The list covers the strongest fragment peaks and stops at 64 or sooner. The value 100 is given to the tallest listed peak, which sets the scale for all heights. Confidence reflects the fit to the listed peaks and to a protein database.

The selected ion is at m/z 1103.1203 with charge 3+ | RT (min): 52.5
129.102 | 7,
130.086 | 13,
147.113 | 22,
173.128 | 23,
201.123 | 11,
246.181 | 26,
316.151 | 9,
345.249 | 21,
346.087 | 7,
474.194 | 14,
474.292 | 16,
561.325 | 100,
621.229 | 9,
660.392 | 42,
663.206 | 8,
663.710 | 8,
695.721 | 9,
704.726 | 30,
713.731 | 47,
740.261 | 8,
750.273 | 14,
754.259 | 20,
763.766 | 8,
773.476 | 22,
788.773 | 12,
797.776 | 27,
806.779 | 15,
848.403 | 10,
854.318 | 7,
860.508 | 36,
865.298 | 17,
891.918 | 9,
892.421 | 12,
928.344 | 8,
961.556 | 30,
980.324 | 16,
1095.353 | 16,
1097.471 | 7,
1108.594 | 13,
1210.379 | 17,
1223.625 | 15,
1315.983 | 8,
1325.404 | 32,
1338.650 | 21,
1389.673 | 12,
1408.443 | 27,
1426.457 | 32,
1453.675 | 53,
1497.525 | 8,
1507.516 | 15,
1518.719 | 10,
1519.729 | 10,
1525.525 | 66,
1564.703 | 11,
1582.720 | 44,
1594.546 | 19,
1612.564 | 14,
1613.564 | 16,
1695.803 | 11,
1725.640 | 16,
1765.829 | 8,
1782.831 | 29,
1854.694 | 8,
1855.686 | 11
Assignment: RSDDM[+15.9949]EDDDDDTVSLEDDDM[+15.9949]TSLVSEVVK
Assignment confidence: confident
Alternative assignments: none close
Modified residues: oxidation on M5 and oxidation on M20
Precursor mass error: -0.3 ppm
Matched intensity: 95%
Cleavages seen: 25 of 28
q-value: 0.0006
From protein: Condensin complex subunit 1 (dpy-28, Q9U2M1)
Residues: 610-638
Measured neutral mass: 3306.339 Da
Peaks accounted for:
m/z 129.102: y(1)-H2O
m/z 130.086: y(1)-NH3
m/z 147.113: y(1)
m/z 173.128: y(3)²⁺
m/z 201.123: int. TV
m/z 246.181: y(2)
m/z 316.151: int. DTV
m/z 345.249: y(3)
m/z 346.087: int. DDD
m/z 474.194: b(4)
m/z 474.292: y(4)
m/z 561.325: y(5)
m/z 621.229: b(5)
m/z 660.392: y(6)
m/z 663.206: b(11)²⁺
m/z 663.710: b(11)²⁺ M+1
m/z 704.726: b(12)-H2O²⁺
m/z 713.731: b(12)²⁺
m/z 750.273: b(6)
m/z 754.259: b(13)-H2O²⁺
m/z 773.476: y(7)
m/z 797.776: b(14)-H2O²⁺
m/z 806.779: b(14)²⁺
m/z 848.403: y(15)²⁺
m/z 854.318: b(15)-H2O²⁺
m/z 860.508: y(8)
m/z 865.298: b(7)
m/z 891.918: y(16)²⁺
m/z 892.421: y(16)²⁺ M+1
m/z 961.556: y(9)
m/z 980.324: b(8)
m/z 1095.353: b(9)
m/z 1108.594: y(10)
m/z 1210.379: b(10)
m/z 1223.625: y(11)
m/z 1325.404: b(11)
m/z 1338.650: y(12)
m/z 1389.673: y(13)-CH4SO
m/z 1408.443: b(12)-H2O
m/z 1426.457: b(12)
m/z 1453.675: y(13)
m/z 1497.525: a(13)
m/z 1507.516: b(13)-H2O
m/z 1518.719: y(14)-CH4SO
m/z 1519.729: y(14)-CH4SO M+1
m/z 1525.525: b(13)
m/z 1564.703: y(14)-H2O
m/z 1582.720: y(14)
m/z 1594.546: b(14)-H2O
m/z 1612.564: b(14)
m/z 1613.564: b(14) M+1
m/z 1695.803: y(15)
m/z 1725.640: b(15)
m/z 1782.831: y(16)
m/z 1854.694: b(16)
m/z 1855.686: b(16) M+1

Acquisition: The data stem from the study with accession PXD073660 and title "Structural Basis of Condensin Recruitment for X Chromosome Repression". organism=Caenorhabditis elegans. Sample conditions: treatment: BS3 cross-linking; dose: 0.5 mM BS3; extract: in-gel trypsin digest of cross-linked bands. The proteins were cleaved with trypsin. Instrument for these spectra: Orbitrap Ascend.